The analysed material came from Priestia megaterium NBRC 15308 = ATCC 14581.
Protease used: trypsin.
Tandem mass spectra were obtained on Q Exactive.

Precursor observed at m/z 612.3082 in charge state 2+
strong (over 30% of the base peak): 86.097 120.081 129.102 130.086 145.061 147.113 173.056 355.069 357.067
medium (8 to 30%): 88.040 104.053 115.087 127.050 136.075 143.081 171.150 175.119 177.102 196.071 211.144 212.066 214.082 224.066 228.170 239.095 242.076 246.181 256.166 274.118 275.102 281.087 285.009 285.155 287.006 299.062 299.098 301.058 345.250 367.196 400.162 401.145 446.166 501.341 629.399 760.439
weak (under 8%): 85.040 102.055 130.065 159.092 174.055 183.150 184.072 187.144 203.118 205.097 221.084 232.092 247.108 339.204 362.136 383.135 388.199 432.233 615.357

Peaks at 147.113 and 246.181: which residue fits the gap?
Between the peaks lies a gap of 99.068, matching valine (V), for which the residue mass is 99.068.

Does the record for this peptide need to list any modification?
None to report.

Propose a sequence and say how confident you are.
DGSGFMQGVVVK
How sure: 0.99

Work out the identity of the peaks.
120.081 [Imm-F]; 147.113 [y1]; 129.102 [y1-H2O]; 130.086 [y1-NH3]; 173.056 [b2]; 145.061 [a2]; 246.181 [y2]; 345.250 [y3]; 501.341 [y5]; 256.166 [GVV internal]; 299.098 [b4-H2O]; 760.439 [y7]; 104.053 [Imm-M]; 242.076 [b3-H2O]; 88.040 [a1]; 177.102 [GF-CO internal]; 629.399 [y6]; 285.155 [QGV internal]; 446.166 [b5-H2O]; 228.170 [y2-H2O]; 232.092 [a3]; 205.097 [GF internal]